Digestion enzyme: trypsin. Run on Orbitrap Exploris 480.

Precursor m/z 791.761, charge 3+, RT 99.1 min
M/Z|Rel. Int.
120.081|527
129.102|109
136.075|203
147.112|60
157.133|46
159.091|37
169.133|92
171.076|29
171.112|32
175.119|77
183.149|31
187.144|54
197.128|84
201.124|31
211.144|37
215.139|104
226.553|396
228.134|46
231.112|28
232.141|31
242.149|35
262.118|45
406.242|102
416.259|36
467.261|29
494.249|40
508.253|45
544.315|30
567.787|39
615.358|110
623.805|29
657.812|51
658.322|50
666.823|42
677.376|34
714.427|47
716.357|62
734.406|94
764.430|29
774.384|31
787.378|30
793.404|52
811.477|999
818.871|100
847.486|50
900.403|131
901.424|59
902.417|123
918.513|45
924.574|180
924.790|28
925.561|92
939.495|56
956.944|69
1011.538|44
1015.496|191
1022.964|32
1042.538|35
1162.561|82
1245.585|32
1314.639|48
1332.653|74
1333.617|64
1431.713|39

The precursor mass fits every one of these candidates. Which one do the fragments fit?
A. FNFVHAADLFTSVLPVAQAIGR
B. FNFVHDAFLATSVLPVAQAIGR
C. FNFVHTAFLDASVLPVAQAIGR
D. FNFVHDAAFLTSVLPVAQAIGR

Final answer: A, FNFVHAADLFTSVLPVAQAIGR. Ion types: b and y; matched: 16 for A, 12 for B, 11 for C and 13 for D.

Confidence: very high, 99%
Ions assigned: y1+ 175.119, y2+ 232.141, y4+ 416.259, y5+ 544.315, y6+ 615.358, y7+ 714.427, y8+ 811.477, y8++ 406.242, y9+ 924.574, b2+ 262.118, b4+ 508.253, b6+ 716.357, b7+ 787.378, b8+ 902.417, b9+ 1015.496, b10+ 1162.561, b11-H2O+ 1245.585, b11-NH3++ 623.805, b12-H2O+ 1332.653, b12-NH3+ 1333.617, b12-H2O++ 666.823, b13-H2O+ 1431.713, PV-CO internal 169.133, VA internal 171.112, LP-CO internal 183.149, PV internal 197.128, LP internal 211.144, AIG internal 242.149, PVAQA internal 467.261, immonium F 120.081